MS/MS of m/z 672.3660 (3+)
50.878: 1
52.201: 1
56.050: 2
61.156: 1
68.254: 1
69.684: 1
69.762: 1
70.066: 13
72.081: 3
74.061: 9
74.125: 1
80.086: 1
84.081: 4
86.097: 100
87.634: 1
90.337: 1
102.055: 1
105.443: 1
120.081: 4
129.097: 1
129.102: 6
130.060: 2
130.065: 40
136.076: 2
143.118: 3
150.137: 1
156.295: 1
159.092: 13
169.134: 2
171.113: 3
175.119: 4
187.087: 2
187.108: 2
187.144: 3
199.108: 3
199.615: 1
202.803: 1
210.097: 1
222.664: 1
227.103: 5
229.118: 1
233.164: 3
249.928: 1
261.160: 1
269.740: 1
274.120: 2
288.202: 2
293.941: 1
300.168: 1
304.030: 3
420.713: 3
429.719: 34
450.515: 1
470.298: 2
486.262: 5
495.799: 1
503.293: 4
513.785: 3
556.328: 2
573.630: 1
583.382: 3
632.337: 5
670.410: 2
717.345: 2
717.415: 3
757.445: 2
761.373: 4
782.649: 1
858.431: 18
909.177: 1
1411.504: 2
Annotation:
  175.119 y(1)
  288.202 y(2)
  503.293 y(4)
  632.337 y(5)
  761.373 y(6)
  858.431 y(7)
  429.719 y(7)^2
  486.262 y(8)^2
  470.298 b(4)
  583.382 b(5)
  670.410 b(6)
  757.445 b(7)
  420.713 y(7)-H2O^2
  513.785 b(9)-H2O^2
  199.108 int(PE-CO)
  227.103 int(PE)
  229.118 int(LD)
  274.120 int(SW)
  70.066 Imm-P
  74.061 Imm-T
  84.081 Imm-K-NH3
  86.097 Imm-L/I
  102.055 Imm-E
  159.092 Imm-W
Peptide: KLDILSSWTLPEENTIR
Probability correct: 99%
Alternative assignments: nothing close
Precursor mass error: +1.3 ppm
Matched intensity: 66%
Backbone bonds with an ion: 11 of 16
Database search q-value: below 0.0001
Organism: Cryptococcus neoformans
Neutral mass: 2014.076 Da

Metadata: The sample was taken from Cryptococcus neoformans VNI. Sample conditions: strain: clinical isolate 2807 (VNI); material: cytoplasmic protein extract of yeast cells; medium: minimal medium. Proteins were subjected to digestion with trypsin. MS instrument: Q Exactive HF.